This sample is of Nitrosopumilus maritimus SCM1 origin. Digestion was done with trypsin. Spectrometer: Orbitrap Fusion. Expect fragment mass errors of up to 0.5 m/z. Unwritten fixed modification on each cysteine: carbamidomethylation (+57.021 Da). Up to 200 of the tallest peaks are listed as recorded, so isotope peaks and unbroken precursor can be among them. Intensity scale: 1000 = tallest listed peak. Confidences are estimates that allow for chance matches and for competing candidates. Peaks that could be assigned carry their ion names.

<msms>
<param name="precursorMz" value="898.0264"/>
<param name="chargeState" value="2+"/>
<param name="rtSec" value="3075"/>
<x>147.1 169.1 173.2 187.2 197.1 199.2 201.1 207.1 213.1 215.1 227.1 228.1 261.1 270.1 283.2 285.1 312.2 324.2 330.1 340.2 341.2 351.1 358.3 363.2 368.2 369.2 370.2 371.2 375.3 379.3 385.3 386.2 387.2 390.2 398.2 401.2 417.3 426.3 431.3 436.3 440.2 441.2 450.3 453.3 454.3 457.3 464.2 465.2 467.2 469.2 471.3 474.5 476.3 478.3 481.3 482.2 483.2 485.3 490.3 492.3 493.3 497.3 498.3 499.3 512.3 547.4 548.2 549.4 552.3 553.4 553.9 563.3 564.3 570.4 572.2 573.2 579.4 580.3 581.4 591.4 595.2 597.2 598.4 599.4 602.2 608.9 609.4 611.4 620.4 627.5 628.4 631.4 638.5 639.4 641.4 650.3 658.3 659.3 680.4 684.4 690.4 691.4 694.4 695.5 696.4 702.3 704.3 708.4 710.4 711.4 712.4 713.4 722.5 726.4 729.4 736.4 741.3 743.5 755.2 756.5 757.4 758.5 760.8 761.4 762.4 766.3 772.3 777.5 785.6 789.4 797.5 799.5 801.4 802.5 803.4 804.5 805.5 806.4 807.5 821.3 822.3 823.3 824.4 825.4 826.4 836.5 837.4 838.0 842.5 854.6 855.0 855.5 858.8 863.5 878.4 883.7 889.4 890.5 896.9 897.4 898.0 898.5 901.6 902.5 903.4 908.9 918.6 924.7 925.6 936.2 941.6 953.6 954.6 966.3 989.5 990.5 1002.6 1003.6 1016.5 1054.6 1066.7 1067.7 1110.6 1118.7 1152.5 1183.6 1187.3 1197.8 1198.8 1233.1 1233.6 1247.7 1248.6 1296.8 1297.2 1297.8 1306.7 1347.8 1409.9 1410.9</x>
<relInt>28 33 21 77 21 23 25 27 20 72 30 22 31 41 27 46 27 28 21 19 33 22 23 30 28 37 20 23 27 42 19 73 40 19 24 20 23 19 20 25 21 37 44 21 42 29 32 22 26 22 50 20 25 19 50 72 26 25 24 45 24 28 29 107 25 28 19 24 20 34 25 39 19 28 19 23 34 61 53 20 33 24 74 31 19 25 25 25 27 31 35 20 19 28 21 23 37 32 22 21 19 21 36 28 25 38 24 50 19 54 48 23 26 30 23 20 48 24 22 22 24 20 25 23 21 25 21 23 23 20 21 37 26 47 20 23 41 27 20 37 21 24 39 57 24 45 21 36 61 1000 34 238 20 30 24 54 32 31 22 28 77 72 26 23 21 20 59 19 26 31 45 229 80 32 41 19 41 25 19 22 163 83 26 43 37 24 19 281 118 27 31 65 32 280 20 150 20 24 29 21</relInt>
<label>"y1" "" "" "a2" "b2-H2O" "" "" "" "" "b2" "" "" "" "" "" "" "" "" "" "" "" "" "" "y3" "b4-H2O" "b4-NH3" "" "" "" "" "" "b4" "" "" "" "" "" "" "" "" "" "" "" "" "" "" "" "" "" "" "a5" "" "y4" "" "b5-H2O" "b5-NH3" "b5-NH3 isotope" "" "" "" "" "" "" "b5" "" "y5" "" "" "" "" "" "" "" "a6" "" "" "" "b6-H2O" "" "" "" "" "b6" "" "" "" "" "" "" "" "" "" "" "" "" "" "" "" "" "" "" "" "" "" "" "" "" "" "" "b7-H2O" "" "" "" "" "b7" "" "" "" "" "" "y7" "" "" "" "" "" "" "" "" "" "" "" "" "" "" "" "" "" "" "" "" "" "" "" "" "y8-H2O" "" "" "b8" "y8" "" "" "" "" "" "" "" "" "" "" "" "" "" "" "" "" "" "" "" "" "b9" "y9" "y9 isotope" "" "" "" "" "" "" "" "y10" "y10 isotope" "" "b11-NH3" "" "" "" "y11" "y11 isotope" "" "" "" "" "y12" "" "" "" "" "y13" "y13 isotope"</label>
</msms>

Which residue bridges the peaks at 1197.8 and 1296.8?
With a residue mass of 99.1, valine (V) matches the gap of 99.0.

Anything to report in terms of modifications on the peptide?
Negative.

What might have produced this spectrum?
  TLGNIVMLVPPLAISEK: 0.99

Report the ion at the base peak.
Assignment for m/z 854.6: y8, i.e. the last 8 residues (PPLAISEK), charge 1+.